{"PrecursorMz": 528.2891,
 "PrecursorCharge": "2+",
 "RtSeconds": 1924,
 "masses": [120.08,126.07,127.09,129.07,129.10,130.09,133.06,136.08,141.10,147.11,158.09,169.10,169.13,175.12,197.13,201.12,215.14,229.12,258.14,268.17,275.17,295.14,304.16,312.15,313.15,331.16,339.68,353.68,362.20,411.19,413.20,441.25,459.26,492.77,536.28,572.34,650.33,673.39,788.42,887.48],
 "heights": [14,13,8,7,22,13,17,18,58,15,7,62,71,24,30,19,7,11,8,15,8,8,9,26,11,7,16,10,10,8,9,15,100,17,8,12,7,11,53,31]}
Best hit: APVDTLPSQK, secure
Formula: C46H78N12O16
Precursor mass error: -2.1 ppm
Intensity explained: 75%
Backbone bonds with an ion: 9 of 9
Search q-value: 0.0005
From protein: threonine--tRNA ligase (PTSG_08435, F2UJP0)
Organism: Salpingoeca rosetta
Measured neutral mass: 1054.564 Da
Order taken from the database: none
Annotated peaks: 129.10 y1-H2O | 130.09 y1-NH3 | 141.10 a2 | 147.11 y1 | 169.10 b2 | 169.13 internal-PV-CO | 197.13 internal-PV | 215.14 internal-TL | 258.14 y2-NH3 | 268.17 b3 | 275.17 y2 | 295.14 internal-PSQ-H2O | 312.15 internal-PVD | 313.15 internal-PSQ | 362.20 y3 | 413.20 internal-PVDT | 441.25 y4-H2O | 459.26 y4 | 492.77 y9^2 | 572.34 y5 | 673.39 y6 | 788.42 y7 | 887.48 y8

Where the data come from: The proteins had been digested by trypsin.